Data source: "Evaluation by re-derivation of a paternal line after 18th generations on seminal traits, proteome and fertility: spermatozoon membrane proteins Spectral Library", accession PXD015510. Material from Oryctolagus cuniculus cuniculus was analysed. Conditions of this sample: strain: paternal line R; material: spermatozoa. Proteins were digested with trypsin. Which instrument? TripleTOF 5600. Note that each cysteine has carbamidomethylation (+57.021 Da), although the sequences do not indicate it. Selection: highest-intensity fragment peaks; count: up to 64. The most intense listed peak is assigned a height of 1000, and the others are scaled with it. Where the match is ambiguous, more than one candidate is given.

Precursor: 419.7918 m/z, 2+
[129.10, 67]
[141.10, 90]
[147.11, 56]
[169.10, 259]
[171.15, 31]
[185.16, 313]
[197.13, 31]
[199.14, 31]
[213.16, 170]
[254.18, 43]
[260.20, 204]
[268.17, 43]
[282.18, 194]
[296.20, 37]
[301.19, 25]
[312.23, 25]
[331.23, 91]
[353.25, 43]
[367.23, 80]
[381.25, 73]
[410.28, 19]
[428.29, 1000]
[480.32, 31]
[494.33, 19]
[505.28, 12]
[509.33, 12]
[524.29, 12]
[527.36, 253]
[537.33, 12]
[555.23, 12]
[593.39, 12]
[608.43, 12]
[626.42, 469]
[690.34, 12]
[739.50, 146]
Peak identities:
  147.11 y1 +K
  260.20 y2 +I
  331.23 y3 +A
  428.29 y4 +P
  527.36 y5 +V
  626.42 y6 +V
  739.50 y7 +L
  213.16 b2 +VL
  312.23 b3 +V
  129.10 y1-H2O
  410.28 y4-H2O
  185.16 a2
  197.13 internal VP
  268.17 internal VPA
  282.18 internal PAI
  367.23 internal VVPA
  381.25 internal VPAI
Plausible peptides:
1. VLVVPAIK 99%
Modified residues: none
Chemical formula: C41H75N9O9
Calculated monoisotopic mass: 837.5688 Da
Error: +0.3 ppm
Share of listed intensity explained: 82%
Bonds covered: 7 of 7
Species: Oryctolagus cuniculus